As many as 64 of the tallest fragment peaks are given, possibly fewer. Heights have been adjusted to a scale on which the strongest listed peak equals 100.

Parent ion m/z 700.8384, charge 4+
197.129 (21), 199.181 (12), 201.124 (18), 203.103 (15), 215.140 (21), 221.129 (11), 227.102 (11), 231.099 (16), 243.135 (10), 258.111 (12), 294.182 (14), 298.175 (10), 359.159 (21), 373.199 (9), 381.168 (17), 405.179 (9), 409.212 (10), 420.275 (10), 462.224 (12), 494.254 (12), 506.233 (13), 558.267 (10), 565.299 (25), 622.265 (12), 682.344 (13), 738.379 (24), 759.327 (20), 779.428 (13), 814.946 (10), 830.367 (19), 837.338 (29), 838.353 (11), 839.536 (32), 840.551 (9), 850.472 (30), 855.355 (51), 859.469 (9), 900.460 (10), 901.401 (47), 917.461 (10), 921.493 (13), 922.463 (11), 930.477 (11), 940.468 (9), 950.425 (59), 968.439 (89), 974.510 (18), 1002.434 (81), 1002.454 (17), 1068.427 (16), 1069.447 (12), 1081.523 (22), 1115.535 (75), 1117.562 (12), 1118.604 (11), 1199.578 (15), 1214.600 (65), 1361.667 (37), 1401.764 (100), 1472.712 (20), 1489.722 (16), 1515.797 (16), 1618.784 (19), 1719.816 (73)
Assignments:
y4+ 622.265
y5+ +H 759.327
y6+ +A 830.367
y7+ +A 901.401
y8+ +T 1002.454
y9+ +L 1115.535
y9++ 558.267
y10+ +V 1214.600
y11+ +F 1361.667
y12+ +Q 1489.722
y13+ +E 1618.784
y14+ +T 1719.816
b3+ +GWH 381.168
b4+ +I 494.254
b8+ 855.355
b9+ +L 968.439
b10+ +I 1081.523
y12-NH3+ 1472.712
b8-H2O+ 837.338
b9-H2O+ 950.425
IT-H2O internal 197.129
SL internal 201.124
TE-CO internal 203.103
IT internal 215.140
TE internal 231.099
EQ internal 258.111
TEQ internal 359.159
EQF internal 405.179
Matches:
1. GWHIC[+57.0215]GGSLITEQFVLTAAHC[+57.0215]WEK (confidence 0.99)
Elemental formula: C126H186N34O35S2 | Monoisotopic mass: 2799.3261 Da | Precursor mass error: -0.6 ppm | Intensity explained: 57% | Bond coverage: 15 of 23 | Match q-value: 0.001 | Source protein: trypsin (swift, Q1LUQ5) | Organism: Danio rerio | Measured neutral mass: 2799.324 Da | Order not fixed by the main ion series: G1-H3, C5-S8, C21-K24

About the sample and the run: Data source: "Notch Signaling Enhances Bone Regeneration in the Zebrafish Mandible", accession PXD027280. The sample material stems from Danio rerio. Recorded for this sample: material: regenerating mandible tissue. The enzyme used for digestion was trypsin. Data were collected on Q Exactive HF. Note that fragments of known charge are reported as if singly charged.